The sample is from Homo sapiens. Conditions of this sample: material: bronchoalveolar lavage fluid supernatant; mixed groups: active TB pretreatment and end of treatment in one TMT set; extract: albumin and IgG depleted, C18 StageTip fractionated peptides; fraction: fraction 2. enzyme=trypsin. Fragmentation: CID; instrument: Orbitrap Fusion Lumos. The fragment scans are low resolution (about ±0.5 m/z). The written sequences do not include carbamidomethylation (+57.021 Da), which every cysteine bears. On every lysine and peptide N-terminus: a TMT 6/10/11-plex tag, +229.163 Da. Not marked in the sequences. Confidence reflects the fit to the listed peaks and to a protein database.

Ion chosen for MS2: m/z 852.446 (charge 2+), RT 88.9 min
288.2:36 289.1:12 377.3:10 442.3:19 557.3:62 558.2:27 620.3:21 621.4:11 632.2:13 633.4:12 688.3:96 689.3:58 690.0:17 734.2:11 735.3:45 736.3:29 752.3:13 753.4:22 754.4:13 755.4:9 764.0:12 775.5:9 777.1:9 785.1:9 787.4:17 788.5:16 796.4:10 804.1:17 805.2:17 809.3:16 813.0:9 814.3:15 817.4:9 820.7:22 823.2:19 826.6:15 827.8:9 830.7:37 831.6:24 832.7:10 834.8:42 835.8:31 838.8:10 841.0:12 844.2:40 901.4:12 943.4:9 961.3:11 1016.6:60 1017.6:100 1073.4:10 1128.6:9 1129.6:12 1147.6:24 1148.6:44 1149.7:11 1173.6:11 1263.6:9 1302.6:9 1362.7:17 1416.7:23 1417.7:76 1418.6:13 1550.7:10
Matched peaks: {"y2": 288.2, "b2": 442.3, "b3": 557.3, "b3 M+1": 558.2, "y6": 688.3, "b5": 787.4, "b6": 901.4, "y9 or b7": 1016.6, "b8": 1073.4, "y10-H2O": 1129.6, "y10": 1147.6, "b11": 1416.7}
Interpretation: LVDMVNDGVEDLR
Confidence: 99%
Modifications: only the fixed ones
Chemical formula: C69[13C]4H123N18[15N]O25S
Monoisotopic mass: 1702.8763 Da
Backbone bonds with an ion: 7 of 12
Protein: Glutathione S-transferase P (GSTP1, P09211)
Location: 89-101
Neutral mass: 1702.877 Da
Cleavage: one end was not made by the enzyme
Order not fixed by the main ion series: L1-V2, M4-V5, V9-D11, L12-R13